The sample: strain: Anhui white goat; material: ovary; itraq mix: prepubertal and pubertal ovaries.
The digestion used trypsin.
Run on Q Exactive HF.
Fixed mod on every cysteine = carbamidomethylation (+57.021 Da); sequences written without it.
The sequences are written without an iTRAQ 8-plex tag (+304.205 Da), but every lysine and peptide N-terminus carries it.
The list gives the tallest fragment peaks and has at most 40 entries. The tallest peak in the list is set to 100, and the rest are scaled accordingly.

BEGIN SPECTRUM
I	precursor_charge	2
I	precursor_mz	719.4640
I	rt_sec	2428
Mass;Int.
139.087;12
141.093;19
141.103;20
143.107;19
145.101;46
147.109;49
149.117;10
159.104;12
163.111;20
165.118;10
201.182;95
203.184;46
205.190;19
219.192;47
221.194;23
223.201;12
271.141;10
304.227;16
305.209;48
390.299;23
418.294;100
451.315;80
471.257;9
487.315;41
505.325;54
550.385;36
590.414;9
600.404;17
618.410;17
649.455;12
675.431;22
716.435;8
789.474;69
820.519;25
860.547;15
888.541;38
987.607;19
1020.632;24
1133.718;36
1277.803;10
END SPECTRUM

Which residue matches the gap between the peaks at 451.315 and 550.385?
The observed gap, 99.070, agrees with the residue mass of valine (V), 99.068.

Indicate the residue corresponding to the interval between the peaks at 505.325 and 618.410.
With a residue mass of 113.084, leucine or isoleucine (L/I) matches the gap of 113.085.

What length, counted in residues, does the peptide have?
Its length is 8 residues.

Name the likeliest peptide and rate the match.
{"ISIGNVVK": 0.99}

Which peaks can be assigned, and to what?
271.141 = internal GNV, 305.209 = tag ion, 390.299 = a1, 418.294 = b1, 451.315 = y1, 487.315 = b2-H2O, 505.325 = b2, 550.385 = y2, 590.414 = a3, 600.404 = b3-H2O, 618.410 = b3, 649.455 = y3, 675.431 = b4, 789.474 = b5, 820.519 = y5, 860.547 = a6, 888.541 = b6, 987.607 = b7, 1020.632 = y7

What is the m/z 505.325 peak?
The signal at m/z 505.325 corresponds to b2, namely the first 2 residues (IS), charge 1+.